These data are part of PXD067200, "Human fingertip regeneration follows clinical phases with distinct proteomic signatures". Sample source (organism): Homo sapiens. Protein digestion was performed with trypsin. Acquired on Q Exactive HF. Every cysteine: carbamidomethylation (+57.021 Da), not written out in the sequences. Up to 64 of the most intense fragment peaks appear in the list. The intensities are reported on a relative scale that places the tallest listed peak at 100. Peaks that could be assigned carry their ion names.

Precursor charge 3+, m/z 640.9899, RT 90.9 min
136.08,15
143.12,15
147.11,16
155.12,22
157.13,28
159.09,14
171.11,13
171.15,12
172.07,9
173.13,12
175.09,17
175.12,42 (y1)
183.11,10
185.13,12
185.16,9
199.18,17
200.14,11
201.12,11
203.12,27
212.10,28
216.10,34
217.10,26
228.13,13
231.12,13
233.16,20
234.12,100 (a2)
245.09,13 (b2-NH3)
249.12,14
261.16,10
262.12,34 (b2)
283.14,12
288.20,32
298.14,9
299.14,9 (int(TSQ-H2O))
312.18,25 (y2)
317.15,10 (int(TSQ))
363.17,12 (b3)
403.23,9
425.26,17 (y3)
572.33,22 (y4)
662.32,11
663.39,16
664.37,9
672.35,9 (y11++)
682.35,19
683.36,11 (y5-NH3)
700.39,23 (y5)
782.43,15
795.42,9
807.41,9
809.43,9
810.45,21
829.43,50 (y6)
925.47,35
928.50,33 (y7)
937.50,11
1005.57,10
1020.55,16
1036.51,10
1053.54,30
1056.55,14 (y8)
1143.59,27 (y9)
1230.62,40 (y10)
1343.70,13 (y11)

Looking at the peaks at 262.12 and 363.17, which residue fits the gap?
For a gap of 101.05, the match is threonine (T), with residue mass 101.05.

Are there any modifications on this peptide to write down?
No modification to report.

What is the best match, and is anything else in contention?
#1 NFTSQLSSQVEQFLHR, high

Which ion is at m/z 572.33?
It is y4 at m/z 572.33: the last 4 residues (FLHR), charge 1+.

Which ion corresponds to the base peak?
You are looking at a2 at m/z 234.12, which corresponds to the first 2 residues (NF), charge 1+, minus CO.

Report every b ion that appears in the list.
b2 and b3.

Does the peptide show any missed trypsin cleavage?
No.